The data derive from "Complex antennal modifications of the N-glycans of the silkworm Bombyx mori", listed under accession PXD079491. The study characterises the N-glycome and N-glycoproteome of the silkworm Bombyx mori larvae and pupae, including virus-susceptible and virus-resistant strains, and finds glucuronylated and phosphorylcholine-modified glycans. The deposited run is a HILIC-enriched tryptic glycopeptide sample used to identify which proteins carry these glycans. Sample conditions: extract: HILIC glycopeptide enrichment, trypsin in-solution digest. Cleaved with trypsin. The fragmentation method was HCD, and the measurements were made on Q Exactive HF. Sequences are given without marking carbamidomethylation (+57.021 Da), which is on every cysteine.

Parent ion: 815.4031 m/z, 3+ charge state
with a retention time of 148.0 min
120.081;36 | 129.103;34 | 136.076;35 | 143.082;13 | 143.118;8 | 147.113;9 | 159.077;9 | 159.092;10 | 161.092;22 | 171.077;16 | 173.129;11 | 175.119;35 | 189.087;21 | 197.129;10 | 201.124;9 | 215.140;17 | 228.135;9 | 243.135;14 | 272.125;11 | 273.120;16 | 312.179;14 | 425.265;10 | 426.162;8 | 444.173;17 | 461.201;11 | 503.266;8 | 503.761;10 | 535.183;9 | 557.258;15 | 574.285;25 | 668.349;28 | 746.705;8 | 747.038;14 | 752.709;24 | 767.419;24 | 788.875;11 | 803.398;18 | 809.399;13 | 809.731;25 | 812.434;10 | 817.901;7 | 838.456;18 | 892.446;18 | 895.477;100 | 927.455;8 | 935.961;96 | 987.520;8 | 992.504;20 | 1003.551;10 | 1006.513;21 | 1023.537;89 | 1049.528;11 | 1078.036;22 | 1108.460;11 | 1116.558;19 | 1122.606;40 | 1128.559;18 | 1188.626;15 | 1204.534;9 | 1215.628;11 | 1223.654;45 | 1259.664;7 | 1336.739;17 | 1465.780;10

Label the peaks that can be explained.
159.08 = int(TG); 161.09 = a2; 171.08 = b2-H2O; 173.13 = int(IS-CO); 175.12 = y1; 189.09 = b2; 197.13 = int(LT-H2O); 201.12 = int(IS); 215.14 = int(LT); 228.14 = int(NI); 243.14 = int(EL); 272.13 = b3-H2O; 273.12 = int(TGN); 312.18 = y2; 425.27 = y3; 444.17 = b5-NH3; 461.20 = b5; 503.27 = y9-H2O++; 503.76 = y9-NH3++; 557.26 = b6-NH3; 574.29 = b6; 668.35 = y5; 752.71 = y21+++; 767.42 = y6; 809.40 = parent-H2O+++; 809.73 = parent-NH3+++; 812.43 = y15++; 838.46 = y7; 892.45 = y16++; 895.48 = y8; 927.46 = y17-NH3++; 935.96 = y17++; 992.50 = y18++; 1006.51 = y9-NH3; 1023.54 = y9; 1049.53 = y19++; 1078.04 = y20++; 1108.46 = b11; 1122.61 = y10; 1128.56 = y21++; 1223.65 = y11; 1336.74 = y12; 1465.78 = y13

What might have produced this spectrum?
  TSTGNISCSAELTVQGAVNELHR, probability 99%